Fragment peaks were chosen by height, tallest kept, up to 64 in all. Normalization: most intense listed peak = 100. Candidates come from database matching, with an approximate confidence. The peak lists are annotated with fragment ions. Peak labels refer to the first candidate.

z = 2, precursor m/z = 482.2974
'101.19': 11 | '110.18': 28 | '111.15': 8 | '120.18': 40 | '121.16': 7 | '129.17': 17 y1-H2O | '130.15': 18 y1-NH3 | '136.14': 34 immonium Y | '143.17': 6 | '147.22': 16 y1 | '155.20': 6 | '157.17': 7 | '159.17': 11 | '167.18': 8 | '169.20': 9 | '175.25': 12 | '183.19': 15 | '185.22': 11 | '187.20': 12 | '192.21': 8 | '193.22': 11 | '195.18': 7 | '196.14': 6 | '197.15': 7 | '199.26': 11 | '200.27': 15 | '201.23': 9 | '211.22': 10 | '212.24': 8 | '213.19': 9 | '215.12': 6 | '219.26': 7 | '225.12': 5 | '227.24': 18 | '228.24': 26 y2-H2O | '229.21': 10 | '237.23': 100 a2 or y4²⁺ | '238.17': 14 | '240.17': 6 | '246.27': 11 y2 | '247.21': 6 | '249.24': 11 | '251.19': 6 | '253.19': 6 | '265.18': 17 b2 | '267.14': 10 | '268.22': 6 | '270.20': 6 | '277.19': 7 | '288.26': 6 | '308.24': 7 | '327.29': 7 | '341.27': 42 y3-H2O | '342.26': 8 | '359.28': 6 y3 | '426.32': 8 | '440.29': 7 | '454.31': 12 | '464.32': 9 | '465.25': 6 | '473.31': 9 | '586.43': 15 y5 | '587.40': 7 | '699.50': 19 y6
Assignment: TYILNIVK - very strong
Modifications: none
Formula: C46H78N10O12
Calculated monoisotopic mass: 962.5801 Da
Source protein: T-complex protein 1 subunit delta (551275, A0A7M7R9Q8)

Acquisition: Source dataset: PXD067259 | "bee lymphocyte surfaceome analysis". Species sampled: Apis mellifera. Proteolysis: trypsin. Fragmentation: HCD; instrument: Orbitrap Exploris 240. Fragments were measured at unit resolution, so match them within 0.5 m/z.